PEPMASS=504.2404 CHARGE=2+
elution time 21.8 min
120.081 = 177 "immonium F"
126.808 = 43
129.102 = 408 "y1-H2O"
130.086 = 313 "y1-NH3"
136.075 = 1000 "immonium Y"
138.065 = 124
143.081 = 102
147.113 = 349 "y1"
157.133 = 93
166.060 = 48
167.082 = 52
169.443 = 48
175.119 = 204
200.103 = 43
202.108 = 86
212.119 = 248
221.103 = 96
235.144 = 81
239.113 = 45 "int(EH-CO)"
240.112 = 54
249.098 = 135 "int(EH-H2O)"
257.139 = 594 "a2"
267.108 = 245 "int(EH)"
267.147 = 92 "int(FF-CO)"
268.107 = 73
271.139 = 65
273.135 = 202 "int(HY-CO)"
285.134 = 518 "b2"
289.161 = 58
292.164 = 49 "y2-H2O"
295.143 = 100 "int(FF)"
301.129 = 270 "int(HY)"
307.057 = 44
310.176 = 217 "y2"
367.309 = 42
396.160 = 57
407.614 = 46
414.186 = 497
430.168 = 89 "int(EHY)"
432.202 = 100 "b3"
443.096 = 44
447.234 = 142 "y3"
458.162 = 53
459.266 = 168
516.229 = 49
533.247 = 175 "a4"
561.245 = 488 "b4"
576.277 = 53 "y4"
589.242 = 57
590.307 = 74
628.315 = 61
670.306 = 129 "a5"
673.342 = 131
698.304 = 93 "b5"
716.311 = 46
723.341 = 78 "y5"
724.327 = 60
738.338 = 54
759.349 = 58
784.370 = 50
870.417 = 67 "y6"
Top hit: HFFEHYK - 0.99
PTMs: none; Formula: C50H62N12O11; Calculated mass: 1006.4661 Da; Share of listed intensity explained: 66%; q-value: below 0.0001; Organism: Proteus mirabilis

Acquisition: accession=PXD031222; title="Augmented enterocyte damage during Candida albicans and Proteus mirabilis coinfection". Species listed for the study: Candida albicans and Proteus mirabilis HI4320. Protease used: trypsin. Source instrument: Q Exactive HF.